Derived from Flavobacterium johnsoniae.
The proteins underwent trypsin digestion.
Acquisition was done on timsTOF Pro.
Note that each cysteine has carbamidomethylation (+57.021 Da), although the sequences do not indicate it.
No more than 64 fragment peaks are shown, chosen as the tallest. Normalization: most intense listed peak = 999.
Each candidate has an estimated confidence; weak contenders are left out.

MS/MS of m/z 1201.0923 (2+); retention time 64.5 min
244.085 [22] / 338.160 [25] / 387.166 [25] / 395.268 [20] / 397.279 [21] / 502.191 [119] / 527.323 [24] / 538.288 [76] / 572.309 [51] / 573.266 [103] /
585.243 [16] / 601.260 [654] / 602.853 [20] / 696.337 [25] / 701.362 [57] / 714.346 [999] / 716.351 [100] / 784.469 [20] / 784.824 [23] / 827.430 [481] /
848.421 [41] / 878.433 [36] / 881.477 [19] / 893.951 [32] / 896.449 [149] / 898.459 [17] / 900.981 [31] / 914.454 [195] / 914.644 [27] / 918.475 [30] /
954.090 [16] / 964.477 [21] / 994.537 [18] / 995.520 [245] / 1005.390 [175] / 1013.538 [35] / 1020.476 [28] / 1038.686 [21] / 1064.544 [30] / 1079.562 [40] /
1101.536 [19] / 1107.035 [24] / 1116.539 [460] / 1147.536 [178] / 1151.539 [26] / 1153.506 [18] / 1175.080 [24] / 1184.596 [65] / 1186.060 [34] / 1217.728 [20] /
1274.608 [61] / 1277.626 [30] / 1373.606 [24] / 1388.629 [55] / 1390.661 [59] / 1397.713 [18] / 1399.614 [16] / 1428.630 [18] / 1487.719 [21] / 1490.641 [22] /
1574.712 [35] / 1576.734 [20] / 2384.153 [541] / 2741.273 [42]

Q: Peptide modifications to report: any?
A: Yes, as follows: cyclisation to pyroglutamate on the N-terminus.

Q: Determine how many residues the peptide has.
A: Length: 21 residues.

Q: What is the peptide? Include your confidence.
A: (pyro)-QFQDVLLSVNGTPGNFYDYLK
Match confidence: 0.99

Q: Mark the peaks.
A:
- y4, 538.288
- y6, 848.421
- y9, 1116.539
- y11, 1274.608
- y13, 1487.719
- b3, 387.166
- b4, 502.191
- b5, 601.260
- b6, 714.346
- b7, 827.430
- b8, 914.454
- b9, 1013.538
- b11, 1184.596
- b6-H2O, 696.337
- b8-H2O, 896.449
- b9-H2O, 995.520
- a5, 573.266

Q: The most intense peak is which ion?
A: The m/z 714.346 peak is b6, meaning the first 6 residues (QFQDVL), charge 1+.

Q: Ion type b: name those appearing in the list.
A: b3, b4, b5, b6, b7, b8, b9 and b11.